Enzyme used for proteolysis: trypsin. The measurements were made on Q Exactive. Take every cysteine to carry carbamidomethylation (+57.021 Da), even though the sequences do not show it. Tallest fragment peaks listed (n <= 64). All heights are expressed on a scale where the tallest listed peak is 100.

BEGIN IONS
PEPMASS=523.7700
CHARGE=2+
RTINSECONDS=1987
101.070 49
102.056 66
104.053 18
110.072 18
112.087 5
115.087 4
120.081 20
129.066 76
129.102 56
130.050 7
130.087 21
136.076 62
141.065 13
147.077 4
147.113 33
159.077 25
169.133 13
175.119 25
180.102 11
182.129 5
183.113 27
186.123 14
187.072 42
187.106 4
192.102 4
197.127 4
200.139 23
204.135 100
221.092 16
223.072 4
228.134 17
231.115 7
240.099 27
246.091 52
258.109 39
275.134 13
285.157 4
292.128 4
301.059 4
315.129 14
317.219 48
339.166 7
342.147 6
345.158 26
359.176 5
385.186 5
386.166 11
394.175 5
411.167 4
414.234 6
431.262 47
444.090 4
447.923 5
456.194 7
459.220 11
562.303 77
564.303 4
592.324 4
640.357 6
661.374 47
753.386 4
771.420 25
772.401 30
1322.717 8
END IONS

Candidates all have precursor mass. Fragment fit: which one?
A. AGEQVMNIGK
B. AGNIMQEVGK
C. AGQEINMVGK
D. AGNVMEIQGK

The answer is A.

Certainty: firm, 99%
Fragment annotation: a2 at 101.070; Imm-E at 102.056; Imm-M at 104.053; b2 at 129.066; y1-H2O at 129.102; y1-NH3 at 130.087; y1 at 147.113; internal GE-CO at 159.077; y2-H2O at 186.123; internal GE at 187.072; y2-NH3 at 187.106; internal QV-CO at 200.139; y2 at 204.135; internal QV at 228.134; internal VM at 231.115; b3-H2O at 240.099; internal MN at 246.091; b3 at 258.109; internal NIG at 285.157; internal GEQ at 315.129; y3 at 317.219; internal VMN at 345.158; internal QVM at 359.176; b4 at 386.166; y4-NH3 at 414.234; y4 at 431.262; y5 at 562.303; y6 at 661.374; y7-NH3 at 772.401